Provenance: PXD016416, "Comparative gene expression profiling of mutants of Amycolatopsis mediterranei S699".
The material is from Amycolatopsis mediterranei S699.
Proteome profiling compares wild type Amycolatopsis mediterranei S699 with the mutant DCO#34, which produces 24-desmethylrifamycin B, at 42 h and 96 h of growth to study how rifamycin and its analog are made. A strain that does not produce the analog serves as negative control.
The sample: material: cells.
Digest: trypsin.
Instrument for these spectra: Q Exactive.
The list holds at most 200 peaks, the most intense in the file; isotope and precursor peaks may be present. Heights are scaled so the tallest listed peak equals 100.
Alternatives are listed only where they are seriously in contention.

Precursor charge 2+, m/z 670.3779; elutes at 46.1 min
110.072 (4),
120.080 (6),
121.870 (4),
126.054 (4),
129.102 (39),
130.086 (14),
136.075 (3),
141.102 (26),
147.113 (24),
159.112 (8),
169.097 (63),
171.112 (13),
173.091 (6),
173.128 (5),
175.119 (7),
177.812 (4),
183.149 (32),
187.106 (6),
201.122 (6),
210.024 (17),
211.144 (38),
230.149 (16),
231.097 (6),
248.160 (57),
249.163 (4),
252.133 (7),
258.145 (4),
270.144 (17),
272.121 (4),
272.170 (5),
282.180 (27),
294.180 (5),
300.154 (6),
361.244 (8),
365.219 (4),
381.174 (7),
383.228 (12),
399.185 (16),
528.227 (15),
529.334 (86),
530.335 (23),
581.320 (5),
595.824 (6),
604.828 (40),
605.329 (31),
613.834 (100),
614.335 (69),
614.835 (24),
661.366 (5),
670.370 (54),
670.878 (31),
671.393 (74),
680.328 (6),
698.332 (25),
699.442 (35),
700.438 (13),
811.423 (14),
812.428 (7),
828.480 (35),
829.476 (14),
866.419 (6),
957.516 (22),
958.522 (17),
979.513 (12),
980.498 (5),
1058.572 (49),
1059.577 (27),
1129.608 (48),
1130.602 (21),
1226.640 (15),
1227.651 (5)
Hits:
1. IPATEEGLPAITK [0.99]
Monoisotopic mass: 1338.7395 Da
Mass error: +1.3 ppm
Explained intensity: 79%
Protein match: Transaldolase (tal, A0A9R0NVB3)
Location: 142-154
Neutral mass: 1338.741 Da
Order not shown by the fragments: P9-A10
Fragment assignments:
129.102 → y1-H2O
130.086 → y1-NH3
141.102 → internal PA-CO
147.113 → y1
169.097 → internal PA
171.112 → internal GL
173.091 → internal AT
183.149 → a2
211.144 → b2
230.149 → y2-H2O
231.097 → internal TE
248.160 → y2
249.163 → y2 M+1
252.133 → internal PAT-H2O
270.144 → internal PAT
282.180 → b3
300.154 → internal EGL
361.244 → y3
365.219 → b4-H2O
383.228 → b4
399.185 → internal PATE
528.227 → internal PATEE
529.334 → y5
530.335 → y5 M+1
604.828 → y12-H2O^2
605.329 → y12-H2O^2 M+1
613.834 → y12^2
614.335 → y12^2 M+1
614.835 → y12^2 M+2
661.366 → prec-H2O^2
680.328 → b7-H2O
698.332 → b7
699.442 → y7
811.423 → b8
812.428 → b8 M+1
828.480 → y8
829.476 → y8 M+1
957.516 → y9
958.522 → y9 M+1
979.513 → b10
1058.572 → y10
1059.577 → y10 M+1
1129.608 → y11
1130.602 → y11 M+1